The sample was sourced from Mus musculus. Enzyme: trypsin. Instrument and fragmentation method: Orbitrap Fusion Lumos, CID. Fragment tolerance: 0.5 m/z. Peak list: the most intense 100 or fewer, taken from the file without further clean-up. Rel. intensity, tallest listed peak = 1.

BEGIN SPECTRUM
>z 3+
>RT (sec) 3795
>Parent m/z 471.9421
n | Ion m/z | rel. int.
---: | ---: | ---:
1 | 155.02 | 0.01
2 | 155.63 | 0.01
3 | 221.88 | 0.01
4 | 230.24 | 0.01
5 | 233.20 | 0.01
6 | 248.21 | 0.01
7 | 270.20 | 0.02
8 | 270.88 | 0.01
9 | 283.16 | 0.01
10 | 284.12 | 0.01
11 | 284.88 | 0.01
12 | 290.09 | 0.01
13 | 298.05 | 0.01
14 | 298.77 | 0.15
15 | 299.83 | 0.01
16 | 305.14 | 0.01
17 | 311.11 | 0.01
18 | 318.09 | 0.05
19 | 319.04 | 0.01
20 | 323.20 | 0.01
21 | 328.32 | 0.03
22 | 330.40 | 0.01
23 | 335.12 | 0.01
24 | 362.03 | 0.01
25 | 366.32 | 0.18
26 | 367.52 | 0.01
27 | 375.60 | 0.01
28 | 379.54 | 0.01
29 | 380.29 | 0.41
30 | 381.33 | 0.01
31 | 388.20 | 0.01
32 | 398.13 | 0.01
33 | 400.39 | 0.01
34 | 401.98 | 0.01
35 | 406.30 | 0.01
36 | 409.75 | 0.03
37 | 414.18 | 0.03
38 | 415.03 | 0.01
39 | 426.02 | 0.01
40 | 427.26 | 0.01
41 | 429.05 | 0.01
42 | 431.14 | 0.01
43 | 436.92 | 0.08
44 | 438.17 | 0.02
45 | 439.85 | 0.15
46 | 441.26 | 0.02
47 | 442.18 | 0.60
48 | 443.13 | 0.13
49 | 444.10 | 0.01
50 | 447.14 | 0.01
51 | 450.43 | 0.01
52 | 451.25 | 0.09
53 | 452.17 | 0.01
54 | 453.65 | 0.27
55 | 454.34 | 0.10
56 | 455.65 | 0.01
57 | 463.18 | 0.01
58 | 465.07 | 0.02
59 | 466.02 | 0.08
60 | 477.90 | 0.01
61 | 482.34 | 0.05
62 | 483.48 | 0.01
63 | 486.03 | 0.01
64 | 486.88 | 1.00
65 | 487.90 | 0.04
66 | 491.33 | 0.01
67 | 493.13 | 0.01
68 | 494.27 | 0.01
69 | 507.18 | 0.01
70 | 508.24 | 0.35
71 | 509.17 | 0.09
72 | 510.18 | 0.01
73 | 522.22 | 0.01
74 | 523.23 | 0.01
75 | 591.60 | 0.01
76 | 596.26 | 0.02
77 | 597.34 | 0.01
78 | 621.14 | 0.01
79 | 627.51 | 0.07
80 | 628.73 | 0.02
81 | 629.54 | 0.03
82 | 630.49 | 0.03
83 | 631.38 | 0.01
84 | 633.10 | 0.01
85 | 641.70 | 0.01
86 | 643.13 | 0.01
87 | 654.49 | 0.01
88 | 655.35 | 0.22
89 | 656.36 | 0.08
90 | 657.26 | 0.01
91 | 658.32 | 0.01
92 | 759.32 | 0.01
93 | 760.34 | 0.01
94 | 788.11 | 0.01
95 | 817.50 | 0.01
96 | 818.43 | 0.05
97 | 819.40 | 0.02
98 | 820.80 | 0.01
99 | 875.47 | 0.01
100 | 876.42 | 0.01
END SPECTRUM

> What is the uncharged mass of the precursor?
The neutral mass is 1412.804 Da, from (m/z − 1.00728) × 3.

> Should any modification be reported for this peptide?
Yes, a TMTpro tag on the N-terminus and a TMTpro tag on K7.

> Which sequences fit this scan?
(tmtpro)-HPGYFGK(tmtpro)
Conf.: 0.99

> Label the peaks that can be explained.
b2^2	270.20
b3^2	298.77
y3^2	328.32
b4^2	380.29
y4^2	409.75
a1	414.18
b1	442.18
b1 iso1	443.13
y1	451.25
y1 iso1	452.17
b5^2	453.65
precursor-H2O^3	466.02
b6^2	482.34
y6^2	486.88
y2	508.24
y2 iso1	509.17
b3	596.26
b3 iso1	597.34
y3	655.35
y3 iso1	656.36
y4	818.43
y4 iso1	819.40